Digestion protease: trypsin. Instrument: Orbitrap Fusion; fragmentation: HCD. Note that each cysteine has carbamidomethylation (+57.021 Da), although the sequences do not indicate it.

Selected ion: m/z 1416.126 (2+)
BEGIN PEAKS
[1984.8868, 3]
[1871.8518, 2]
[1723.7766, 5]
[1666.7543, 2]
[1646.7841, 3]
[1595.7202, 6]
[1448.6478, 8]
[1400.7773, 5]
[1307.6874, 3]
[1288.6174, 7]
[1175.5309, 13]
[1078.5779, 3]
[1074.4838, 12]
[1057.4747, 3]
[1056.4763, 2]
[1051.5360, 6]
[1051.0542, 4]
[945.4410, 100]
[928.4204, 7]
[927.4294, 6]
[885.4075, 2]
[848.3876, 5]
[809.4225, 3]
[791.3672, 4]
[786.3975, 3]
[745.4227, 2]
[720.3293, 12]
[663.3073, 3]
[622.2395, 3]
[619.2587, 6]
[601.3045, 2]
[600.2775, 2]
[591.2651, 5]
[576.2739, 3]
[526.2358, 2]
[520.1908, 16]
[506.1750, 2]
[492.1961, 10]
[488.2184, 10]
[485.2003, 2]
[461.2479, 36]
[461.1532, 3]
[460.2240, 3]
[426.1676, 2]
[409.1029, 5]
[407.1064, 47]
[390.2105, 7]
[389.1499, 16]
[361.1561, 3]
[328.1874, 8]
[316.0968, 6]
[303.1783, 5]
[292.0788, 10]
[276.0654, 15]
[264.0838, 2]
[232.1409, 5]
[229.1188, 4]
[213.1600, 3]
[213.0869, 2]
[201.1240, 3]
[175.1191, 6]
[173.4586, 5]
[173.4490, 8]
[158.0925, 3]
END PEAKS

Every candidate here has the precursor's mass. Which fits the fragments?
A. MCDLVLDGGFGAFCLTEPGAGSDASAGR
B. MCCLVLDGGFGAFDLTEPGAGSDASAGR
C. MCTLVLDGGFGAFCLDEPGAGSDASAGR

A
Matched b and y ions per candidate: 23 for A, 15 for B and 13 for C.

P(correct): 99%
Peak annotations: 158.0925 y1-NH3, 175.1191 y1, 201.1240 internal-DL-CO, 213.1600 internal-LV, 229.1188 internal-DL, 232.1409 y2, 264.0838 a2, 276.0654 internal-CD, 292.0788 b2, 303.1783 y3, 328.1874 internal-DLV, 389.1499 internal-CDL, 390.2105 y4, 407.1064 b3, 461.2479 y5, 485.2003 internal-PGAGSD, 488.2184 internal-CDLV, 492.1961 a4, 520.1908 b4, 576.2739 y6, 591.2651 a5, 619.2587 b5, 663.3073 y7, 720.3293 y8, 791.3672 y9, 848.3876 y10, 927.4294 y11-H2O, 928.4204 y11-NH3, 945.4410 y11, 1056.4763 y12-H2O, 1057.4747 y12-H2O 13C, 1074.4838 y12, 1175.5309 y13, 1288.6174 y14, 1448.6478 y15, 1595.7202 y16, 1666.7543 y17, 1723.7766 y18, 1984.8868 y21